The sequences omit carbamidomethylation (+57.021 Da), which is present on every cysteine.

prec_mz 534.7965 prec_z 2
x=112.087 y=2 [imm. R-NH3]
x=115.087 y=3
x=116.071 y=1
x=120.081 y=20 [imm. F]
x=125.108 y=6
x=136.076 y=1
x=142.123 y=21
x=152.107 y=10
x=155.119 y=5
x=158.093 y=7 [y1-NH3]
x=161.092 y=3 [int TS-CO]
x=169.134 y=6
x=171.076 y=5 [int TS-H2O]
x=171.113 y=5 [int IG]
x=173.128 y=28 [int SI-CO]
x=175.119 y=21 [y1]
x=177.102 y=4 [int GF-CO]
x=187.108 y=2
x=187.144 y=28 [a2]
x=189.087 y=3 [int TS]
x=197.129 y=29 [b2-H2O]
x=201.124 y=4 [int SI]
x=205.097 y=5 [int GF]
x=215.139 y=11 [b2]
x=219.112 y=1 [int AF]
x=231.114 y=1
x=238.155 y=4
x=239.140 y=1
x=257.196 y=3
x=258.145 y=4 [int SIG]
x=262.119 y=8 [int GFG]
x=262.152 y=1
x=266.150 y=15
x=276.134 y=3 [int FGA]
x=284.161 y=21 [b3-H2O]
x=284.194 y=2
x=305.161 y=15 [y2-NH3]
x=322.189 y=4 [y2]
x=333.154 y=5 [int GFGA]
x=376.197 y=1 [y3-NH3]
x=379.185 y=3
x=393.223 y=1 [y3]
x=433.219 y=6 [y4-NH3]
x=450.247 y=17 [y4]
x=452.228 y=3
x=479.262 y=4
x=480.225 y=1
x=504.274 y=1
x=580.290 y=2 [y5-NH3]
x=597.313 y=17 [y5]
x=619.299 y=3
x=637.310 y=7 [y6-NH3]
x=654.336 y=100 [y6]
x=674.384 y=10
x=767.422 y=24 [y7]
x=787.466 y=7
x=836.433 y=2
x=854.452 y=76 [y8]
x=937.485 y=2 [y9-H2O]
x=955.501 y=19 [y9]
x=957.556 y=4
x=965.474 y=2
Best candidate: LTSIGFGAFR (confidence 0.99)
Modifications: none
Monoisotopic mass: 1067.5764 Da
Mass error: +1.9 ppm
Bonds covered: 9 of 9
Observed mass: 1067.578 Da

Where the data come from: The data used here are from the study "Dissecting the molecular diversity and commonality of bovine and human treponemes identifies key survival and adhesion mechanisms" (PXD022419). Conditions of this sample: material: cell pellet. Digestion protease: trypsin. MS used: Q Exactive.